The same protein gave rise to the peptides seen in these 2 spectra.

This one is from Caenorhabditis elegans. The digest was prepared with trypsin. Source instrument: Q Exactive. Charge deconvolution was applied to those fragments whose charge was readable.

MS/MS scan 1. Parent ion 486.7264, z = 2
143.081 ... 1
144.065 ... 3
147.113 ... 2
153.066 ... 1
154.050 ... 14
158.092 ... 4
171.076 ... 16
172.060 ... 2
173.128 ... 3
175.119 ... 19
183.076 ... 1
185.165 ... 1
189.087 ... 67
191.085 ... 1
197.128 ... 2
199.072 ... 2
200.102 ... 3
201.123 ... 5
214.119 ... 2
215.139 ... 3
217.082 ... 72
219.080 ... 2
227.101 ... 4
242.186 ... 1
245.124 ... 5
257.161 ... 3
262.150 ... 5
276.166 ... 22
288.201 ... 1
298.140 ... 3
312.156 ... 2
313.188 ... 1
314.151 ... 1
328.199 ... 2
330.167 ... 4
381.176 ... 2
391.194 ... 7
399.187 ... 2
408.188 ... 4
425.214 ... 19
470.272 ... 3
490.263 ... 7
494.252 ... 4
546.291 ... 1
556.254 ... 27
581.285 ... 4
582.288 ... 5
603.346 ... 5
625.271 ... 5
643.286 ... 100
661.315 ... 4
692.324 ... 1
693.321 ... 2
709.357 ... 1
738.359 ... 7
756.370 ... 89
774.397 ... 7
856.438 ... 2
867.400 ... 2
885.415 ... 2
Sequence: SELSMYSR
Certainty: 0.99
Ions assigned: y5+ at 643.29; y6+ at 756.37; b2+ at 217.08; a2+ at 189.09; y4+ at 556.25; y1+ at 175.12; y3+ at 425.21; y6-H2O+ at 738.36; int LS at 201.12; y5-H2O+ at 625.27; y2+ at 262.15; y2-NH3+ at 245.12; y1-NH3+ at 158.09; b3+ at 330.17; y3-NH3+ at 408.19; int LS-CO at 173.13; y7+ at 885.42; b3-H2O+ at 312.16; b4-H2O+ at 399.19; b2-H2O+ at 199.07; int SM at 219.08; y7-H2O+ at 867.40; int SM-CO at 191.09

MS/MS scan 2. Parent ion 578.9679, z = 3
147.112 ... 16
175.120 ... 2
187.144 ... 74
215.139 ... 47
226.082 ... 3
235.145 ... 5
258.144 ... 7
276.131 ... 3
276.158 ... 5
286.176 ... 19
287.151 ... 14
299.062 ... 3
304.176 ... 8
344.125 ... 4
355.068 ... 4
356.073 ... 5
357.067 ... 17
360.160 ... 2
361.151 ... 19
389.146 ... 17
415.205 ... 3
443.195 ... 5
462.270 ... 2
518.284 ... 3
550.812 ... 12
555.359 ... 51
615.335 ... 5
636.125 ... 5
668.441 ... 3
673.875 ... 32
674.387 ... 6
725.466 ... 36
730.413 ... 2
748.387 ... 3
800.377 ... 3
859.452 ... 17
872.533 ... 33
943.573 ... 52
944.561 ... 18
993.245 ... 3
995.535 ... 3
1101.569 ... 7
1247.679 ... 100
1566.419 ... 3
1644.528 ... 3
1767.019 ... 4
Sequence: [Gln->pyro-Glu]-QNYVFRPVMVEIEK
Certainty: 0.99
Ions assigned: y10+ at 1247.68; y11++ at 673.88; a3+ at 361.15; b3+ at 389.15; y1+ at 147.11; y9++ at 550.81; y2-H2O+ at 258.14; y2+ at 276.16; y10-H2O++ at 615.34; b2+ at 226.08; y4+ at 518.28; y6+ at 748.39; int MVE at 360.16

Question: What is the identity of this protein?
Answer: DNA repair protein brc-2 (brc-2, G5EG86).

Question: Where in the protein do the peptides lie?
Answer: SELSMYSR (292-299), QNYVFRPVMVEIEK (343-356).

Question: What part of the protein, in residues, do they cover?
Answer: The peptides include 22 of the 394 residues of the protein (6%).